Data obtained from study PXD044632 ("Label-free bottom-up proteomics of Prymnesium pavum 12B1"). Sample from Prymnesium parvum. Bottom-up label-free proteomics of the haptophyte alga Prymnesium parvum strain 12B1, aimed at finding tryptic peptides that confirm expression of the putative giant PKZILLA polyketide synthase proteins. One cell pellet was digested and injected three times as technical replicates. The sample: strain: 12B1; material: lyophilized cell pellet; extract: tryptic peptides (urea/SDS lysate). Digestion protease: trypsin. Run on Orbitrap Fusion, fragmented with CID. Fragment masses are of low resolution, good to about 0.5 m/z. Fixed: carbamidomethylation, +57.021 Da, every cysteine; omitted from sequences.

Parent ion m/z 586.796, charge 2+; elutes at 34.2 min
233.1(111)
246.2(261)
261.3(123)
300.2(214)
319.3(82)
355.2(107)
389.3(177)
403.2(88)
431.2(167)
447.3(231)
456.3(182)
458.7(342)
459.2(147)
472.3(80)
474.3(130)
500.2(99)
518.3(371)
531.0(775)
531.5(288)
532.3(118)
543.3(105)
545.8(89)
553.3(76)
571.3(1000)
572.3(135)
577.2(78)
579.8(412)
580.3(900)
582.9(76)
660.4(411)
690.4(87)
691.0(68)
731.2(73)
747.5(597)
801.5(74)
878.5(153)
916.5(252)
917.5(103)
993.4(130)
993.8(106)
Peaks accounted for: 261.3 = y2 | 300.2 = b3 | 403.2 = y4 | 472.3 = a5 | 500.2 = b5 | 531.5 = y5 | 532.3 = y5 iso1 | 543.3 = a6 | 553.3 = b6-H2O | 571.3 = b6 | 572.3 = b6 iso1
Hits: {"[Gln->pyro-Glu]-QTSAEAAKAANK": "65%", "AALGEADAAVER": "20%"}
Neutral mass: 1171.577 Da